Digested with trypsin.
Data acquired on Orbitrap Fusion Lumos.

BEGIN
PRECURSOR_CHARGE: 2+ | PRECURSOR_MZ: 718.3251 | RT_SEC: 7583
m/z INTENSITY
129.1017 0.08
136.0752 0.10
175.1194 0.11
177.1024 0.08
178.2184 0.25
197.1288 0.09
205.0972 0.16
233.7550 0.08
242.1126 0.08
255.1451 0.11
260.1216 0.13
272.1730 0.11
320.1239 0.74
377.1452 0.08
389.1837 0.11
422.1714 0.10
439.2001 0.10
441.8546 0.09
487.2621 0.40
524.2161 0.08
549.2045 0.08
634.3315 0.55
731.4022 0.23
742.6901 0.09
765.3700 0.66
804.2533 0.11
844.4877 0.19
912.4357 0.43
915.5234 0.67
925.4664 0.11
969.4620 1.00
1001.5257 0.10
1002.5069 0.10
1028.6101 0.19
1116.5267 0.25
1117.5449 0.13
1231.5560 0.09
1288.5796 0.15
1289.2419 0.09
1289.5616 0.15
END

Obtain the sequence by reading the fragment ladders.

From precursor m/z 718.3251 and charge 2+, the neutral mass comes to 1434.636 Da.

y ions read from the C-terminal end; the starting point is water plus a proton (19.018):
y1 175.1194: +156.1016 = R
y2 272.1730: +97.0536 = P
y(n) 487.2621: +215.0891 = a gap that may be N + T, or Q + S (this step gives no order)
y(n) 634.3315: +147.0694 = F
y(n) 765.3700: +131.0385 = M
y(n) 912.4357: +147.0657 = F
y(n) 969.4620: +57.0263 = G
y(n) 1116.5267: +147.0647 = F
y(n) 1231.5560: +115.0293 = D
y(n) 1288.5796: +57.0236 = G
From the end of the y ladder to the whole peptide (MH+): 147.06 = F

For the b series, read from the N-terminus and start from a proton (1.007):
b2 205.0972: +204.0899 = a gap that may be F + G (this step gives no order)
b3 320.1239: +115.0267 = D
b5 524.2161: +204.0922 = a gap that may be F + G (this step gives no order)

The steps fix FGDFGFMF<215.0891>PR, where a mass stands for residues that they leave open.

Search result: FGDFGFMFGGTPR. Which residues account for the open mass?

GGT accounts for the 215.0891 gap (calc. 215.091).
Calculated mass 1434.639 Da; observed 1434.636 Da.

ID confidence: 99%
Explained peaks: y9 (969.4620), b3 (320.1239), y7 (765.3700), y6 (634.3315), y8 (912.4357), y5 (487.2621), y10 (1116.5267), b2 (205.0972), y12 (1288.5796), y2-NH3 (255.1451), y1 (175.1194), y2 (272.1730), y11 (1231.5560), a2 (177.1024), internal-GDFG (377.1452), b5 (524.2161)